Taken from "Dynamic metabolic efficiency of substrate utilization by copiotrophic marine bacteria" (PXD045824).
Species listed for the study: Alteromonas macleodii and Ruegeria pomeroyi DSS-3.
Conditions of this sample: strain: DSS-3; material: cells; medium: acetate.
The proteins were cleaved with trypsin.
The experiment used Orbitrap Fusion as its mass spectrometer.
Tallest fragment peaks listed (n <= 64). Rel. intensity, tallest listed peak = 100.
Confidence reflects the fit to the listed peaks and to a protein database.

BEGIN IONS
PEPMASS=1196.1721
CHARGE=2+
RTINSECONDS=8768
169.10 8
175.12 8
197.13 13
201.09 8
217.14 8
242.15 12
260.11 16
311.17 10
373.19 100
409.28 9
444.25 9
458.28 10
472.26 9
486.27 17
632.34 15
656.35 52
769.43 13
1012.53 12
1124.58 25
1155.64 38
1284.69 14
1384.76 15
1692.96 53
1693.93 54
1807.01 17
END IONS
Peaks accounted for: y5 632.34 | y10 1155.64 | y11 +E 1284.69 | y15 1692.96 | y16 +N 1807.01 | b3 +IMQ 373.19 | b4 +I 486.27 | a2 217.14 | a4 458.28 | PV internal 197.13 | QI internal 242.15 | MQ internal 260.11 | PVIV internal 409.28 | MQIV internal 472.26
Ranked matches:
1) IMQIVNPVIVEPLLAEWAEVK, fairly confident, 90%
Modifications: none | Backbone bonds with an ion: 7 of 20 | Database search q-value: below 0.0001 | Taxon: Ruegeria pomeroyi | Precursor neutral mass: 2390.330 Da | Residues whose order the peaks leave open: I1-Q3, P7-V10, P12-E16, W17-K21